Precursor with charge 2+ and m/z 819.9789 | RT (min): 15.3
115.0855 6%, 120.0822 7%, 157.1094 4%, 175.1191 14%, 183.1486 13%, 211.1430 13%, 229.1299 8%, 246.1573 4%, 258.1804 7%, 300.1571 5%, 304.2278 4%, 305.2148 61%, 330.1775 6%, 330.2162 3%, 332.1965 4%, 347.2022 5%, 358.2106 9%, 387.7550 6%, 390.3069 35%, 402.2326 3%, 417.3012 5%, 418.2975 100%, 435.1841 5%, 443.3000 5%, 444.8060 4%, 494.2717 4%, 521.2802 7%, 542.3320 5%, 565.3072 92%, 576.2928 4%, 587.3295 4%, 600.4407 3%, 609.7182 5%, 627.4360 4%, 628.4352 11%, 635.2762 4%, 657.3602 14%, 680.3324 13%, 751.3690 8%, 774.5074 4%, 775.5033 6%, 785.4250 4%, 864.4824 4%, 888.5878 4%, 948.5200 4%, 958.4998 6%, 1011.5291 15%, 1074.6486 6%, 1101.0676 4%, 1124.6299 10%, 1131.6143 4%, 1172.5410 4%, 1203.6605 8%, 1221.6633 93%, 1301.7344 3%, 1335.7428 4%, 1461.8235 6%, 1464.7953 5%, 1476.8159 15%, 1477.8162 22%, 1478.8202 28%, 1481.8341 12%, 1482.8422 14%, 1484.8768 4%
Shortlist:
#1 (tmtpro)-LPIFIADAFTAR, 99%
Mods: a TMTpro tag on the N-terminus | Molecular formula: C72[13C]7H124N16[15N]2O19 | Monoisotopic mass: 1637.9466 Da | Intensity explained: 72% | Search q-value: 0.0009 | Precursor neutral mass: 1637.943 Da | Order taken from the database: P2-I3
Peak labels:
115.0855 6% = n/a, 120.0822 7% = imm F, 157.1094 4% = y1-H2O, 175.1191 14% = y1, 183.1486 13% = internal PI-CO, 211.1430 13% = internal PI, 229.1299 8% = y2-NH3, 246.1573 4% = y2, 258.1804 7% = n/a, 300.1571 5% = internal IAD, 304.2278 4% = n/a, 305.2148 61% = intact tag, 330.1775 6% = y3-NH3, 330.2162 3% = n/a, 332.1965 4% = internal FIA, 347.2022 5% = y3, 358.2106 9% = internal PIF, 387.7550 6% = n/a, 390.3069 35% = a1, 402.2326 3% = n/a, 417.3012 5% = n/a, 418.2975 100% = b1, 435.1841 5% = internal DAFT, 443.3000 5% = n/a, 444.8060 4% = n/a, 494.2717 4% = y4, 521.2802 7% = n/a, 542.3320 5% = internal PIFIA, 565.3072 92% = y5, 576.2928 4% = n/a, 587.3295 4% = n/a, 600.4407 3% = a3, 609.7182 5% = n/a, 627.4360 4% = n/a, 628.4352 11% = b3, 635.2762 4% = n/a, 657.3602 14% = internal PIFIAD, 680.3324 13% = y6, 751.3690 8% = y7, 774.5074 4% = n/a, 775.5033 6% = b4, 785.4250 4% = n/a, 864.4824 4% = n/a, 888.5878 4% = b5, 948.5200 4% = n/a, 958.4998 6% = n/a, 1011.5291 15% = y9, 1074.6486 6% = b7, 1101.0676 4% = n/a, 1124.6299 10% = n/a, 1131.6143 4% = n/a, 1172.5410 4% = n/a, 1203.6605 8% = y11-H2O, 1221.6633 93% = y11, 1301.7344 3% = n/a, 1335.7428 4% = n/a, 1461.8235 6% = n/a, 1464.7953 5% = n/a, 1476.8159 15% = n/a, 1477.8162 22% = n/a, 1478.8202 28% = n/a, 1481.8341 12% = n/a, 1482.8422 14% = n/a, 1484.8768 4% = n/a

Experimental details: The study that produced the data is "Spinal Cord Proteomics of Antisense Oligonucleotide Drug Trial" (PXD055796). The biological material was derived from Homo sapiens. Recorded for this sample: run type: fraction series; material: spinal cord tissue; extract: high-pH reversed-phase peptide fraction; fraction: 43. The sample was digested using trypsin. Spectra were recorded on Orbitrap Astral using HCD fragmentation.